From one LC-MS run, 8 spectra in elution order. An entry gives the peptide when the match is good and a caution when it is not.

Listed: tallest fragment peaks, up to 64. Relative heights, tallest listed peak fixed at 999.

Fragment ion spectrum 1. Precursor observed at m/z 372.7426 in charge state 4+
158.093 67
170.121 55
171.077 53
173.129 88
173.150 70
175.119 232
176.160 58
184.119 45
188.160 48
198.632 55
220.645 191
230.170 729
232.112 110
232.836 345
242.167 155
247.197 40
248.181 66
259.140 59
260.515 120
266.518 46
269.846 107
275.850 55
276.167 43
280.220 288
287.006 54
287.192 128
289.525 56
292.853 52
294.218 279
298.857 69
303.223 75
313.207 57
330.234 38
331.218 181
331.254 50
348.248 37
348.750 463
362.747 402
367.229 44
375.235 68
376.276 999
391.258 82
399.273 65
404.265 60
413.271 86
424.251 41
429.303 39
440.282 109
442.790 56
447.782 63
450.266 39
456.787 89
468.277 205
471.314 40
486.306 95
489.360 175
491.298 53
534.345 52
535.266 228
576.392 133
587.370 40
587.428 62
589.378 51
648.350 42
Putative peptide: [+229.1629]-K[+229.1629]HTSSLK[+229.1629]
Probability correct: 98%
Organism: Mus musculus
Assigned peaks:
tag ion: 230.170
b2^3+: 242.167
b3^3+: 275.850
b1^2+: 294.218
b2^2+: 362.747
y1: 376.276
b3-18^2+: 404.265
b3^2+: 413.271
b4-18^2+: 447.782
b4^2+: 456.787
y2: 489.360
b5-18^2+: 491.298
y3: 576.392
b1: 587.428

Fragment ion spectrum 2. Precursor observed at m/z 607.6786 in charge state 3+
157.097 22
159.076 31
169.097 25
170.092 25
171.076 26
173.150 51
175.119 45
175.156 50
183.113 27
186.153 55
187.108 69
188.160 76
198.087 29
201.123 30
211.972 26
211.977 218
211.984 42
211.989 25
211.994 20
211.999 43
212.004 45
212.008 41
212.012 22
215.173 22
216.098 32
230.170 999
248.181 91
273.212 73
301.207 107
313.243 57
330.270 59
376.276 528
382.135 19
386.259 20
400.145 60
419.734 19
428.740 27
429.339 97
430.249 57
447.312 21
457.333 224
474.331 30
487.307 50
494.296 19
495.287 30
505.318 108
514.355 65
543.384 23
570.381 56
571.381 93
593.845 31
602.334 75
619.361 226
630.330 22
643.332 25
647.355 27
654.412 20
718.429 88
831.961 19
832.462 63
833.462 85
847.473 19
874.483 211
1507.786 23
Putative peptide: [+229.1629]-AEAEK[+229.1629]AEQ[+0.9840]EK[+229.1629]
Probability correct: 60%
Could also be: [+229.1629]-AEAEK[+229.1629]AEQEK[+229.1629] as its M+1 isotope [30%]
Organism: Mus musculus
Assigned peaks for the leading candidate:
tag ion: 230.170
a1: 273.212
b1: 301.207
y1: 376.276
b2: 430.249
y2-18: 487.307
b5^2+: 494.296
y2: 505.318
a4: 602.334
b4: 630.330

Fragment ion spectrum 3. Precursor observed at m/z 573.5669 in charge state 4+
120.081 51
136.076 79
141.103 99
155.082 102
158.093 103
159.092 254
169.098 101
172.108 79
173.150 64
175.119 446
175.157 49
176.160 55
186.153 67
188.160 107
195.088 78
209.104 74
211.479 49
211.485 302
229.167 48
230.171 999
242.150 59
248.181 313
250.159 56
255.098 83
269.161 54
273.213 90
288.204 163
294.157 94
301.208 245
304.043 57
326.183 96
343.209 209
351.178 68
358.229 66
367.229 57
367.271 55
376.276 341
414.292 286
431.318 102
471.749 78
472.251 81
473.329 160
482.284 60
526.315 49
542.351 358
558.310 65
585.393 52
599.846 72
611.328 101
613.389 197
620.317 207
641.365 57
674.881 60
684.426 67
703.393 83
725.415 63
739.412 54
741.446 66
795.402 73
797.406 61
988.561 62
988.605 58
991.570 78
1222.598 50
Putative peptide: [+229.1629]-ALQAAGPGRPAEGAWERPAR as its M+1 isotope
Probability correct: 99%
Organism: Mus musculus
Assigned peaks:
int PA-28: 141.103
int GP: 155.082
y1-17: 158.093
immonium W: 159.092
int PA: 169.098
y3^2+: 172.108
y1: 175.119
tag ion: 230.171
int LQ: 242.150
y4^2+: 250.159
a1: 273.213
b1: 301.208
y3-17: 326.183
y3: 343.209
b2: 414.292
y8^2+: 471.749
y8^2+ isotope: 472.251
y4-17: 482.284
b9^2+: 526.315
b3: 542.351
a4: 585.393
y5-17: 611.328
b4: 613.389
y11^2+: 620.317
b12^2+: 674.881
b5: 684.426
b13^2+: 703.393
b6: 741.446
y15-17^2+: 795.402
y6-17: 797.406
y11-17: 1222.598

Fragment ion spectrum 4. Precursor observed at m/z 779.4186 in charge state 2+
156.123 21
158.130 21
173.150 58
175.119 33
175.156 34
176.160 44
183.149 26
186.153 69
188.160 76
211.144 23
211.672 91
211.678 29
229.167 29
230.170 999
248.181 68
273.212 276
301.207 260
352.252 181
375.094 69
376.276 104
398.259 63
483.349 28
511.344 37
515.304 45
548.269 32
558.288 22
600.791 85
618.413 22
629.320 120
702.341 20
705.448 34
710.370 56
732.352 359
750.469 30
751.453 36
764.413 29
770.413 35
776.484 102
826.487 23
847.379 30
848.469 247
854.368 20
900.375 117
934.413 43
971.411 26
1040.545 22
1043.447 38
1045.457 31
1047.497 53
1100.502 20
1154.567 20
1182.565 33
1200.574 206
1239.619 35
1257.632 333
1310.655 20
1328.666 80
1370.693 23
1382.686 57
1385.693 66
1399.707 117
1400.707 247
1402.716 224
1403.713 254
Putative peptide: [+229.1629]-APILSDSSC[+57.0215]K[+229.1629] with a sodium ion in place of a proton (+21.982 Da); the site is not settled
Probability correct: 90%
Organism: Bos taurus
Assigned peaks:
tag ion: 230.170
a1: 273.212
b1: 301.207
y1: 376.276
b2: 398.259
a3: 483.349
b3: 511.344
int PILSD[+21.9819]: 548.269
y9^2+: 629.320
y4: 710.370
precursor-18^2+: 770.413
y5: 847.379
b6: 848.469
y6: 934.413
y7: 1047.497
a9: 1154.567
b9: 1182.565
y9-18: 1239.619
y9: 1257.632

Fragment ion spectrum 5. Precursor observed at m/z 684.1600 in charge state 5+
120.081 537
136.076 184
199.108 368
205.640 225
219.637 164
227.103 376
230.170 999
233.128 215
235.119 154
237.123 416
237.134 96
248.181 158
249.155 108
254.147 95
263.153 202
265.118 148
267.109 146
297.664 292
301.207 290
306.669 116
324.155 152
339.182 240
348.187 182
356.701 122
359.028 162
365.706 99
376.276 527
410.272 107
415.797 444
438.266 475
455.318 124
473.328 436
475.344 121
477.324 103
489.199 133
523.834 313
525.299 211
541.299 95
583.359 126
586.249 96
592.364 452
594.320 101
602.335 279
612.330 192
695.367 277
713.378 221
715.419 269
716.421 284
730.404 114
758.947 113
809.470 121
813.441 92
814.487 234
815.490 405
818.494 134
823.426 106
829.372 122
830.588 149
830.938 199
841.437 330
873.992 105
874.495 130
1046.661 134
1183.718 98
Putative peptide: [+229.1629]-AHSSTQPPEFDSGVETFSVHTDK[+229.1629]PK[+229.1629] as its M+1 isotope
Probability correct: 99%
Organism: Mus musculus
Assigned peaks:
immonium F: 120.081
int PE-28: 199.108
b2^2+: 219.637
int PE: 227.103
tag ion: 230.170
int VH: 237.134
b3-18^2+: 254.147
b3^2+: 263.153
b4-18^2+: 297.664
b1: 301.207
b4^2+: 306.669
int PPE: 324.155
b5-18^2+: 348.187
y1: 376.276
a2: 410.272
y3^2+: 415.797
b2: 438.266
y2-18: 455.318
y2: 473.328
int PEFD: 489.199
y5^2+: 523.834
b3: 525.299
y6-18^2+: 583.359
int PPEFD: 586.249
y6^2+: 592.364
b4-18: 594.320
b4: 612.330
b5-18: 695.367
b5: 713.378
y9^2+: 758.947
y10^2+: 809.470
a6: 813.441
b6-18: 823.426
y3: 830.588
b6: 841.437
y11^2+: 873.992
y11^2+ isotope: 874.495
y5: 1046.661
y6: 1183.718

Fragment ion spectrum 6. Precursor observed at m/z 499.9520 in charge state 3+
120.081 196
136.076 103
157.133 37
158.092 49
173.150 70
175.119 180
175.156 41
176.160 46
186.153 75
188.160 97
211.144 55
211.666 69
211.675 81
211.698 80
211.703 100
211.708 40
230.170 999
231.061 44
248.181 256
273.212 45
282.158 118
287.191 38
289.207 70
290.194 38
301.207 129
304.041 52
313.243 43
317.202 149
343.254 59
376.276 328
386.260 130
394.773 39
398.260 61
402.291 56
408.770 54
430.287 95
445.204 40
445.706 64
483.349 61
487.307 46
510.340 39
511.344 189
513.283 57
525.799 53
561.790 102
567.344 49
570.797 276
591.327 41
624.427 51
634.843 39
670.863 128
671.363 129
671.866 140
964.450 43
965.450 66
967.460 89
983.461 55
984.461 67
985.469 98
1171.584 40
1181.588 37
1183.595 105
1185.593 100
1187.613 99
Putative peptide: [+229.1629]-SLHTLFGDK[+229.1629] + a sodium ion in place of a proton (+21.982 Da) (site open)
Probability correct: 90%
Assigned peaks:
immonium F: 120.081
tag ion: 230.170
a1: 289.207
b1: 317.202
y1: 376.276
a2: 402.291
b2: 430.287
y2: 513.283
b8^2+: 561.790
b3: 567.344
y8^2+: 591.327

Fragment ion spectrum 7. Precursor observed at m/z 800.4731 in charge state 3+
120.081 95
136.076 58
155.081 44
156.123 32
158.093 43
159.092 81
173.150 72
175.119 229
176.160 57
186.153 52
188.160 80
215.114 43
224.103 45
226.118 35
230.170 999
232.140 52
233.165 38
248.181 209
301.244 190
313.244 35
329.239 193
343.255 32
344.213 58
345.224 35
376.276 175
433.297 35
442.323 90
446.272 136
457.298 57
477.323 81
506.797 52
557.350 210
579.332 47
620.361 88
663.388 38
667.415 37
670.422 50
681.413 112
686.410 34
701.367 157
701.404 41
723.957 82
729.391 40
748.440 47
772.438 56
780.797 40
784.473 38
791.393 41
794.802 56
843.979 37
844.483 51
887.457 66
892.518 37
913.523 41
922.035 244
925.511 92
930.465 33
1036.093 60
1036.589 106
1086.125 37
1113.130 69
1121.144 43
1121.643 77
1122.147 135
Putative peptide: unidentified

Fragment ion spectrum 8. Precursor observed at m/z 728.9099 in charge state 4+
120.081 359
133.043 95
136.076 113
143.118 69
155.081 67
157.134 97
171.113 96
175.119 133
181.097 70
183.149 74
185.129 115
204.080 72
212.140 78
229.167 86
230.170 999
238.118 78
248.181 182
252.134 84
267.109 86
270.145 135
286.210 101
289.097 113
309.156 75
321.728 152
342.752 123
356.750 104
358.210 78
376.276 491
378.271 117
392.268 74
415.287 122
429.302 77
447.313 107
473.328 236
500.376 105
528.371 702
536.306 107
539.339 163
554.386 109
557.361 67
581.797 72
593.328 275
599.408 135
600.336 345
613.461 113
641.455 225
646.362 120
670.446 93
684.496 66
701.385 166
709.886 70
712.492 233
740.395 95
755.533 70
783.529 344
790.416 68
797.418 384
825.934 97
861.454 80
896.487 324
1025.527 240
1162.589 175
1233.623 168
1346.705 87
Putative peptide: K[+229.1629]GLIAAIC[+57.0215]AGPTALLAHEVGFGC[+57.0215]K[+229.1629]
Probability correct: 90%
Could also be: [+229.1629]-KGLIAAIC[+57.0215]AGPTALLAHEVGFGC[+57.0215]K[+229.1629] [5%]
Organism: Mus musculus
Assigned peaks for the leading candidate:
immonium F: 120.081
immonium C(cam): 133.043
int GL-28: 143.118
int GP: 155.081
int IA-28: 157.134
int GL: 171.113
int IA: 185.129
tag ion: 230.170
int PTA-18: 252.134
int HE: 267.109
int PTA: 270.145
int C[+57.0215]AG: 289.097
b5^2+: 356.750
y1: 376.276
b6^2+: 392.268
b2: 415.287
a3: 500.376
b3: 528.371
y2: 536.306
y8^2+: 581.797
y3: 593.328
a4: 613.461
b4: 641.455
a5: 684.496
b5: 712.492
y4: 740.395
a6: 755.533
b6: 783.529
y5: 797.418
y6: 896.487
y7: 1025.527
y8: 1162.589
y9: 1233.623
y10: 1346.705

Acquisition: Organism of origin: Mus musculus. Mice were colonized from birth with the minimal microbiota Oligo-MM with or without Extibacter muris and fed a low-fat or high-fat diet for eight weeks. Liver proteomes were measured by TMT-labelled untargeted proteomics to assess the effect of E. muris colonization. Proteins were digested with trypsin. MS used: Q Exactive HF.